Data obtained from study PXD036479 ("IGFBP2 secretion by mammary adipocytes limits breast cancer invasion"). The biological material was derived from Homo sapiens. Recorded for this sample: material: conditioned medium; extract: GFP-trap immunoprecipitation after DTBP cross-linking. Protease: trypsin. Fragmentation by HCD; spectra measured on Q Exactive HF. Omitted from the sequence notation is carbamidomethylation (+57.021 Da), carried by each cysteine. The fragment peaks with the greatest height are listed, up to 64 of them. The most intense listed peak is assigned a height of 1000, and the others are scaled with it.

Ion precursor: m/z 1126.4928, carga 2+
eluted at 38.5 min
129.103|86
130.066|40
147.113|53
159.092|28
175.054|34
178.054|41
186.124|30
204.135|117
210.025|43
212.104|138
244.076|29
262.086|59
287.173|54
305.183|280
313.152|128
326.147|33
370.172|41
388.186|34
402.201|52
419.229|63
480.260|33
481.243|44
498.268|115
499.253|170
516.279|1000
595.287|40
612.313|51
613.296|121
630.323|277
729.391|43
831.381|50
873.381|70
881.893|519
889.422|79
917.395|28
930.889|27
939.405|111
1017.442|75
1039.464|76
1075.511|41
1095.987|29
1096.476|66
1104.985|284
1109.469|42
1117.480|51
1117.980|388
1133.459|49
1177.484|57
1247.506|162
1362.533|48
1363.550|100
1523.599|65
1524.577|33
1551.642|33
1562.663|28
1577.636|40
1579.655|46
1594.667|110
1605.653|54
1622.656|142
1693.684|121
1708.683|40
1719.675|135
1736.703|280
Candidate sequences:
1) [+27.9949]-M[+15.9949]SLNGQRGECWCVNPNTGK | 0.70
2) M[+15.9949]S[+27.9949]LNGQRGECWCVNPNTGK | 0.05
The peaks do not settle the modification site.
Measured neutral mass: 2250.971 Da
What each peak is (best match):
129.103|86 (y1-H2O)
130.066|40 (n/a)
147.113|53 (y1)
159.092|28 (Imm-W)
175.054|34 (n/a)
178.054|41 (n/a)
186.124|30 (y2-H2O)
204.135|117 (y2)
210.025|43 (n/a)
212.104|138 (int NP)
244.076|29 (n/a)
262.086|59 (n/a)
287.173|54 (y3-H2O)
305.183|280 (y3)
313.152|128 (int PNT)
326.147|33 (int NPN)
370.172|41 (int PNTG)
388.186|34 (n/a)
402.201|52 (y4-NH3)
419.229|63 (y4)
480.260|33 (n/a)
481.243|44 (n/a)
498.268|115 (y5-H2O)
499.253|170 (y5-NH3)
516.279|1000 (y5)
595.287|40 (n/a)
612.313|51 (y6-H2O)
613.296|121 (y6-NH3)
630.323|277 (y6)
729.391|43 (y7)
831.381|50 (b7)
873.381|70 (y15-NH3++)
881.893|519 (y15++)
889.422|79 (y8)
917.395|28 (n/a)
930.889|27 (n/a)
939.405|111 (n/a)
1017.442|75 (b9)
1039.464|76 (n/a)
1075.511|41 (y9)
1095.987|29 (n/a)
1096.476|66 (n/a)
1104.985|284 (n/a)
1109.469|42 (n/a)
1117.480|51 (precursor-H2O++)
1117.980|388 (precursor-NH3++)
1133.459|49 (n/a)
1177.484|57 (b10)
1247.506|162 (n/a)
1362.533|48 (n/a)
1363.550|100 (b11)
1523.599|65 (b12)
1524.577|33 (n/a)
1551.642|33 (n/a)
1562.663|28 (n/a)
1577.636|40 (n/a)
1579.655|46 (n/a)
1594.667|110 (a13)
1605.653|54 (n/a)
1622.656|142 (b13)
1693.684|121 (n/a)
1708.683|40 (n/a)
1719.675|135 (b14-NH3)
1736.703|280 (b14)